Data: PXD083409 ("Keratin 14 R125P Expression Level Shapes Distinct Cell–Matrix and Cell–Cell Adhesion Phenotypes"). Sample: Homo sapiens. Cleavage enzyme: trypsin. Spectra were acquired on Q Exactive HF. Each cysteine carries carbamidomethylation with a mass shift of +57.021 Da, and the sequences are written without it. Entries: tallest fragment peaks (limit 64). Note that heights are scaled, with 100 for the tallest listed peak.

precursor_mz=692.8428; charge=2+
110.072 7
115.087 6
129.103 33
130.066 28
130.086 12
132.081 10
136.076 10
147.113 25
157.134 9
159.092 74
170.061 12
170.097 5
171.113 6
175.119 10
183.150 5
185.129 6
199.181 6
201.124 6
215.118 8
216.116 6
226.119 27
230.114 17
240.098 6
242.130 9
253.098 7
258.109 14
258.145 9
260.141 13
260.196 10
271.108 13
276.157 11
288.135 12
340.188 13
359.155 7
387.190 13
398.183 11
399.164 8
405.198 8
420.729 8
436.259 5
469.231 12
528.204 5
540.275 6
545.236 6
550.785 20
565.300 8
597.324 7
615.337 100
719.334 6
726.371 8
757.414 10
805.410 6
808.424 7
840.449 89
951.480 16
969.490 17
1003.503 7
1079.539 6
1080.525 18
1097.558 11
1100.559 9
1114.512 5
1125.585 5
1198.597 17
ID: WTQEPQPLEEK
Certainty: secure, 99%
Not ruled out: nothing close
Modifications: none | Formula: C62H93N15O21 | Monoisotopic mass: 1383.6670 Da | Precursor error: +2.9 ppm | Backbone bonds with an ion: 8 of 10 | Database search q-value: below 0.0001 | Source protein: Isoform 3 of Dystonin (DST, Q03001-3) | Neutral mass: 1383.671 Da
Identified fragments: {"615.34": "y5", "840.45": "y7", "159.09": "Imm-W", "129.10": "y1-H2O", "226.12": "int PQ", "147.11": "y1", "1080.53": "y9-NH3", "230.11": "int TQ", "1198.60": "y10", "969.49": "y8", "951.48": "y8-H2O", "258.11": "int QE", "260.14": "a2", "340.19": "int PLE", "387.19": "y3-H2O", "288.14": "b2", "469.23": "int PLEE", "130.09": "y1-NH3", "398.18": "b3-H2O", "1097.56": "y9", "276.16": "y2", "258.15": "y2-H2O", "405.20": "y3", "420.73": "y7^2+", "726.37": "y6-NH3", "565.30": "int PQPLE", "399.16": "b3-NH3", "597.32": "y5-H2O", "359.16": "int TQE", "545.24": "b4", "1079.54": "y9-H2O", "240.10": "int QE-H2O", "540.28": "y9-H2O^2+", "436.26": "int PQPL"}